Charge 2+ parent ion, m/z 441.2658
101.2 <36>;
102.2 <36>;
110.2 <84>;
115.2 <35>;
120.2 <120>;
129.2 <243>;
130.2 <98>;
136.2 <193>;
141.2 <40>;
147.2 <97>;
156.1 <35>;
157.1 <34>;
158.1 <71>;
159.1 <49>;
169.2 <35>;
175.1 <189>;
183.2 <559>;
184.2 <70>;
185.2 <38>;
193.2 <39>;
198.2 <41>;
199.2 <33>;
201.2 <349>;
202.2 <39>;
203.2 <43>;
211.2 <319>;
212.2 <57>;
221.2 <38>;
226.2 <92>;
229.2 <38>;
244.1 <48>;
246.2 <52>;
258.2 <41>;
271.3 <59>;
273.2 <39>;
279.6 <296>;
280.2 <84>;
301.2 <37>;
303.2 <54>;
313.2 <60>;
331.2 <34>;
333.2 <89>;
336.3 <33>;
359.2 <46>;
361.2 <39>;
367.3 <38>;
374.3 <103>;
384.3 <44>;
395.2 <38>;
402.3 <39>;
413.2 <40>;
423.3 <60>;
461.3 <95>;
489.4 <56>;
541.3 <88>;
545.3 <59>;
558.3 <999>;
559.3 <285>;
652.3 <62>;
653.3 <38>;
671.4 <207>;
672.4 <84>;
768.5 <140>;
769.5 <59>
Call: LPLPQSAR (99%)
Modifications: none; Calculated mass: 880.5131 Da; Precursor mass error: +4.5 ppm; Share of listed intensity explained: 54%; Bonds covered: 7 of 7; Species: Trypanosoma brucei; Precursor neutral mass: 880.517 Da; Order taken from the database: none
Peak labels:
  158.1 y1-NH3
  175.1 y1
  183.2 a2
  193.2 b2-H2O
  211.2 b2
  229.2 y2-NH3
  246.2 y2
  279.6 y5(2+)
  333.2 y3
  336.3 y6(2+)
  461.3 y4
  541.3 y5-NH3
  558.3 y5
  559.3 y5 13C
  671.4 y6
  672.4 y6 13C
  768.5 y7
  769.5 y7 13C

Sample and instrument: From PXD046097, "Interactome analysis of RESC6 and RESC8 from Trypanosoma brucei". The sample is from Trypanosoma brucei. The sample: strain: procyclic form 29-13; material: mitochondrial extract; extract: streptavidin pulldown of biotinylated proteins; genotype: RESC8-TurboID, RESC14 RNAi. Cleaved with trypsin. Note that the data were acquired on Orbitrap Fusion Lumos with HCD fragmentation. Fragments were measured at unit resolution, so match them within 0.5 m/z.